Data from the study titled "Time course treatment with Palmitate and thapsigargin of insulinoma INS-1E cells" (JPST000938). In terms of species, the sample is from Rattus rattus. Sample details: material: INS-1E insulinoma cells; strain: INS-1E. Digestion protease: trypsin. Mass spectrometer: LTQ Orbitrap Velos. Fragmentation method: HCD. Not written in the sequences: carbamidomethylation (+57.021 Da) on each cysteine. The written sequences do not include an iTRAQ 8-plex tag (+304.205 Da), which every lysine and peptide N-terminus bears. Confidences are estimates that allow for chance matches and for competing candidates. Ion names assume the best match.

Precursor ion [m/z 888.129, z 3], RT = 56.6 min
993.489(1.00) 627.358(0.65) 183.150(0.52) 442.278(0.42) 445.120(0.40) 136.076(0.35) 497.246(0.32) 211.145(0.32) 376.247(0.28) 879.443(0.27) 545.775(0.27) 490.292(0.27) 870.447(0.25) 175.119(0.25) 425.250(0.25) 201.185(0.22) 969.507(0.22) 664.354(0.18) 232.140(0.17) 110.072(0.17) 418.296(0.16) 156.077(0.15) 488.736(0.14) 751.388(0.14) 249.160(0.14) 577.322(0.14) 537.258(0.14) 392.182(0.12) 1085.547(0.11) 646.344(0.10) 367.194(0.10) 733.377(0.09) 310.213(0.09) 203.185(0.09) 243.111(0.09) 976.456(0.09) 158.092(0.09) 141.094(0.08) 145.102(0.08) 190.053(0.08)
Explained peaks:
175.119: y1
232.140: y2
442.278: y4
627.358: y6
870.447: y9
969.507: y10
376.247: b1
490.292: b2
577.322: b3
664.354: b4
751.388: b5
879.443: b6
993.489: b7
158.092: y1-NH3
425.250: y4-NH3
646.344: b4-H2O
733.377: b5-H2O
976.456: b7-NH3
183.150: internal-PL-CO
211.145: internal-PL
243.111: internal-QN
310.213: internal-PLV
392.182: internal-YLD
136.076: imm. Y
First choice: ANSSSQNPLVYLDVGADGQPLGR (0.99)
Modified residues: only the fixed ones | Intensity explained: 70% | Cleavages seen: 13 of 22 | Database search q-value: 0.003 | Order not shown by the fragments: P8-D13, G15-D17, G18-Q19, P20-L21